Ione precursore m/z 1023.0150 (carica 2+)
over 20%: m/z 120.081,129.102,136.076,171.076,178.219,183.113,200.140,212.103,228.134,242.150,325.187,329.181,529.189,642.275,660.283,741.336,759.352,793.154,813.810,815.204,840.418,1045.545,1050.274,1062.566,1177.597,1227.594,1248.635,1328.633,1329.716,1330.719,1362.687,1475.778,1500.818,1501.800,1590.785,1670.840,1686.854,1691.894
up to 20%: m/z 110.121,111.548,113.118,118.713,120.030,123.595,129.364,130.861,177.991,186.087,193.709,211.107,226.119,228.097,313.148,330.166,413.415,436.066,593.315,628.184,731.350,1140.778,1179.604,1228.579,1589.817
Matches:
- LNMPNLNADQRNGFIQSL (0.90)
PTMs: none | Elemental formula: C87H141N27O28S | Theoretical neutral mass: 2044.0160 Da | Precursor error: -0.3 ppm | Explained intensity: 33% | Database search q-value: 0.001 | Species: Staphylococcus aureus | Observed mass: 2044.015 Da | Order not shown by the fragments: L1-N2, Q10-L18
Fragment matches: Imm-F = 120.081 | a2 = 200.140 | b2-NH3 = 211.107 | b2 = 228.134 | int PNL = 325.187 | y3-H2O = 329.181 | y3-NH3 = 330.166 | y9-NH3 = 1045.545 | y9 = 1062.566 | y10 = 1177.597 | y11 = 1248.635 | y12 = 1362.687 | y13 = 1475.778 | y14 = 1589.817 | y15 = 1686.854

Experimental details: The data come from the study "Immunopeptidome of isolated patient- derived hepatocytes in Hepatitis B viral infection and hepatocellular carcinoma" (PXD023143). Derived from Homo sapiens. Conditions of this sample: extract: HLA-I bound peptides (immunoprecipitation). Keep in mind that nobody digested this sample with a protease before measuring it. Fragmentation by HCD; spectra measured on Orbitrap Fusion Lumos.